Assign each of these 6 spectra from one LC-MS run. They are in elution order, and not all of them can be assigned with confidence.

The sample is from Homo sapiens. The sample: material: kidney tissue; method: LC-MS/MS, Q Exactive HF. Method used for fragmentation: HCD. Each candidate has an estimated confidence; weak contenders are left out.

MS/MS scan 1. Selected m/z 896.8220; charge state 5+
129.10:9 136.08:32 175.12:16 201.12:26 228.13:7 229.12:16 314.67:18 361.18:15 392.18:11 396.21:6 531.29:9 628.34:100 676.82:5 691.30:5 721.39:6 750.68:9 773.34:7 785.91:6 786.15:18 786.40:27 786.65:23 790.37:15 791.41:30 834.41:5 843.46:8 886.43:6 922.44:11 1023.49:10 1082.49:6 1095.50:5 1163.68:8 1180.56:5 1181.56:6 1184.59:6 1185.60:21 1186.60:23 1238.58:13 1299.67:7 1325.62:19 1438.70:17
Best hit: IHETTYNSIM[+15.9949]KC[+57.0215]DIDIRKDLYANNVMSGGTTMYPGIADR
Certainty: 65%
Alternative assignments: IHETTYNSIMKC[+57.0215]DIDIRKDLYANNVM[+15.9949]SGGTTMYPGIADR (25%)
Positional isomers that this scan does not fully resolve.
Labelled peaks, taking the likeliest candidate:
129.10 9 none
136.08 32 Imm-Y
175.12 16 y1
201.12 26 int. SI
228.13 7 none
229.12 16 int. DI
314.67 18 y6^2
361.18 15 y3
392.18 11 int. DLY
396.21 6 y7^2
531.29 9 y5
628.34 100 y6
676.82 5 none
691.30 5 none
721.39 6 none
750.68 9 none
773.34 7 none
785.91 6 none
786.15 18 none
786.40 27 none
786.65 23 none
790.37 15 none
791.41 30 y7
834.41 5 none
843.46 8 none
886.43 6 none
922.44 11 y8
1023.49 10 y9
1082.49 6 none
1095.50 5 none
1163.68 8 none
1180.56 5 none
1181.56 6 y11
1184.59 6 none
1185.60 21 none
1186.60 23 none
1238.58 13 y12
1299.67 7 none
1325.62 19 y13
1438.70 17 none

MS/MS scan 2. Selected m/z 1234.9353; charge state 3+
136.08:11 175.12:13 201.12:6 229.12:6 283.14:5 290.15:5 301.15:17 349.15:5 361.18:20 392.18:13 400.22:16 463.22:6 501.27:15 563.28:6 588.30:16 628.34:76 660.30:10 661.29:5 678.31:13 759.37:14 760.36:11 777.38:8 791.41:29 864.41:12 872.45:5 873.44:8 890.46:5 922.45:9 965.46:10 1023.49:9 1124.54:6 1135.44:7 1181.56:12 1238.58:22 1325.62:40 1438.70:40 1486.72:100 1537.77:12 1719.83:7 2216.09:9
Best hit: NSIMKC[+57.0215]DIDIRKDLYAN[+0.9840]NVLSGGTTMYPGIADR
Certainty: 35%
Alternative assignments: N[+0.9840]SIMKC[+57.0215]DIDIRKDLYANNVLSGGTTMYPGIADR (30%); NSIMKC[+57.0215]DIDIRKDLYANN[+0.9840]VLSGGTTMYPGIADR (20%)
Positional isomers that this scan does not fully resolve.
Labelled peaks, taking the likeliest candidate:
136.08 11 Imm-Y
175.12 13 y1
201.12 6 int. SI
229.12 6 int. DI
283.14 5 none
290.15 5 y2
301.15 17 none
349.15 5 none
361.18 20 y3
392.18 13 int. DLY
400.22 16 none
463.22 6 int. DLYA
501.27 15 none
563.28 6 none
588.30 16 none
628.34 76 y6
660.30 10 none
661.29 5 none
678.31 13 none
759.37 14 none
760.36 11 none
777.38 8 none
791.41 29 y7
864.41 12 none
872.45 5 none
873.44 8 none
890.46 5 none
922.45 9 y8
965.46 10 none
1023.49 9 y9
1124.54 6 y10
1135.44 7 none
1181.56 12 y11
1238.58 22 y12
1325.62 40 y13
1438.70 40 y14
1486.72 100 none
1537.77 12 y15
1719.83 7 none
2216.09 9 none

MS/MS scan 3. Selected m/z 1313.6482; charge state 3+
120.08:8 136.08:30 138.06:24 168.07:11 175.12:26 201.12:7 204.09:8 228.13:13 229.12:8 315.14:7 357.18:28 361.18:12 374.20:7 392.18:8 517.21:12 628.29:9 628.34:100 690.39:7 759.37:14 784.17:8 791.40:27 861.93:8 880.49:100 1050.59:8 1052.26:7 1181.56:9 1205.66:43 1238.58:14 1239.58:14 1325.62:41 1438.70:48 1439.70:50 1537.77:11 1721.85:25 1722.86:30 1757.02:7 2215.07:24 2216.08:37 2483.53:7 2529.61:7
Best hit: TFNSIM[+15.9949]KC[+57.0215]DVDIRKDLYANTVLSGGTTMYPGIADR
Certainty: 90%
PTMs: oxidation on M6 and carbamidomethylation on C8; Error: +5.5 ppm; Backbone bonds with an ion: 10 of 34
Labelled peaks:
120.08 8 Imm-F
136.08 30 Imm-Y
138.06 24 none
168.07 11 none
175.12 26 y1
201.12 7 int. SI
204.09 8 none
228.13 13 none
229.12 8 int. DI
315.14 7 none
357.18 28 int. GIAD
361.18 12 y3
374.20 7 none
392.18 8 int. DLY
517.21 12 none
628.29 9 none
628.34 100 y6
690.39 7 none
759.37 14 none
784.17 8 none
791.40 27 y7
861.93 8 none
880.49 100 none
1050.59 8 none
1052.26 7 none
1181.56 9 y11
1205.66 43 none
1238.58 14 y12
1239.58 14 y12 M+1
1325.62 41 y13
1438.70 48 y14
1439.70 50 y14 M+1
1537.77 11 y15
1721.85 25 none
1722.86 30 none
1757.02 7 none
2215.07 24 y21
2216.08 37 y21 M+1
2483.53 7 none
2529.61 7 none

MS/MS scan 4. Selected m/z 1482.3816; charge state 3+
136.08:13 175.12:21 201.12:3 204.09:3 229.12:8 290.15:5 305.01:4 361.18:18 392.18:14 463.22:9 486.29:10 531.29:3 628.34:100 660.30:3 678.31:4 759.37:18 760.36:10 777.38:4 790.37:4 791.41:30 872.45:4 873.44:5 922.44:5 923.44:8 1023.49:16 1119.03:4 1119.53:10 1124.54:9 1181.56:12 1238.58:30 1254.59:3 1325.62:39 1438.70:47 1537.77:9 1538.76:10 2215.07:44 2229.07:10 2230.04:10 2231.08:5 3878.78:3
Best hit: [+42.0106]-IHETTFNSIMKC[+57.0215]DVDIRKDLYANTVLSGGTTMYPGIADR
Certainty: 90%
PTMs: acetylation on the N-terminus and carbamidomethylation on C12; Error: -6.1 ppm; Backbone bonds with an ion: 15 of 38
Labelled peaks:
136.08 13 Imm-Y
175.12 21 y1
201.12 3 int. SI
204.09 3 none
229.12 8 int. DI
290.15 5 y2
305.01 4 none
361.18 18 y3
392.18 14 int. DLY
463.22 9 int. DLYA
486.29 10 none
531.29 3 y5
628.34 100 y6
660.30 3 none
678.31 4 none
759.37 18 none
760.36 10 none
777.38 4 none
790.37 4 none
791.41 30 y7
872.45 4 none
873.44 5 none
922.44 5 y8
923.44 8 none
1023.49 16 y9
1119.03 4 none
1119.53 10 none
1124.54 9 y10
1181.56 12 y11
1238.58 30 y12
1254.59 3 none
1325.62 39 y13
1438.70 47 y14
1537.77 9 y15
1538.76 10 y15 M+1
2215.07 44 y21
2229.07 10 none
2230.04 10 none
2231.08 5 b18
3878.78 3 none

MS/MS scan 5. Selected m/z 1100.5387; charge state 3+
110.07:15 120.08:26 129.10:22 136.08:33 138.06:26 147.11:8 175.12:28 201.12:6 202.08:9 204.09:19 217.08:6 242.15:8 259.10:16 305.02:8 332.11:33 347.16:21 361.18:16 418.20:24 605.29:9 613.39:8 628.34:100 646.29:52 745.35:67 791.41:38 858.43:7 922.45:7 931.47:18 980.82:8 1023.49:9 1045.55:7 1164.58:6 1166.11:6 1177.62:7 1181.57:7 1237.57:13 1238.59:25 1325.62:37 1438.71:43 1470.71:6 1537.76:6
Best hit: [+43.0058]-KC[+57.0215]DIDIRKDLYANNVLSGGTTMYPGIADR
Certainty: 80%
Alternative assignments: KC[+57.0215]DIDIRK[+43.0058]DLYANNVLSGGTTMYPGIADR (10%)
Positional isomers that this scan does not fully resolve.
Labelled peaks, taking the likeliest candidate:
110.07 15 none
120.08 26 none
129.10 22 none
136.08 33 Imm-Y
138.06 26 none
147.11 8 none
175.12 28 y1
201.12 6 int. LS
202.08 9 int. SGG
204.09 19 none
217.08 6 none
242.15 8 int. GIA
259.10 16 none
305.02 8 none
332.11 33 none
347.16 21 none
361.18 16 y3
418.20 24 none
605.29 9 none
613.39 8 none
628.34 100 y6
646.29 52 none
745.35 67 none
791.41 38 y7
858.43 7 none
922.45 7 y8
931.47 18 b15^2
980.82 8 none
1023.49 9 y9
1045.55 7 none
1164.58 6 none
1166.11 6 none
1177.62 7 none
1181.57 7 y11
1237.57 13 none
1238.59 25 y12
1325.62 37 y13
1438.71 43 y14
1470.71 6 none
1537.76 6 y15

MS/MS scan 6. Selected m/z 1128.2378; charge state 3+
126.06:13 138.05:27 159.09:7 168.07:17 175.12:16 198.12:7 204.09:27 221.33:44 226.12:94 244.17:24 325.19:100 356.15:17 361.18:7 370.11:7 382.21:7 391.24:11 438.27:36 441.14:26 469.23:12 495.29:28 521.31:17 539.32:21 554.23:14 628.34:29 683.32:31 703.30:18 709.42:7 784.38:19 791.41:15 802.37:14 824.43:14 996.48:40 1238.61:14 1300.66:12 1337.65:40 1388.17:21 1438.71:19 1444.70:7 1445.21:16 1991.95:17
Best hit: GIPQVITPEEIVDPNVDEHSVMTYLSQFPK
Certainty: 60%
Labelled peaks:
126.06 13 none
138.05 27 none
159.09 7 none
168.07 17 none
175.12 16 none
198.12 7 none
204.09 27 none
221.33 44 none
226.12 94 none
244.17 24 y2
325.19 100 int. PQV
356.15 17 int. PEE
361.18 7 none
370.11 7 none
382.21 7 none
391.24 11 y3
438.27 36 int. IPQV
441.14 26 none
469.23 12 int. PEEI
495.29 28 b5
521.31 17 none
539.32 21 int. PQVIT
554.23 14 none
628.34 29 none
683.32 31 int. PEEIVD
703.30 18 none
709.42 7 b7
784.38 19 none
791.41 15 none
802.37 14 none
824.43 14 none
996.48 40 y17^2
1238.61 14 none
1300.66 12 y11
1337.65 40 y23^2
1388.17 21 y24^2
1438.71 19 none
1444.70 7 y25^2
1445.21 16 y25^2 M+1
1991.95 17 y17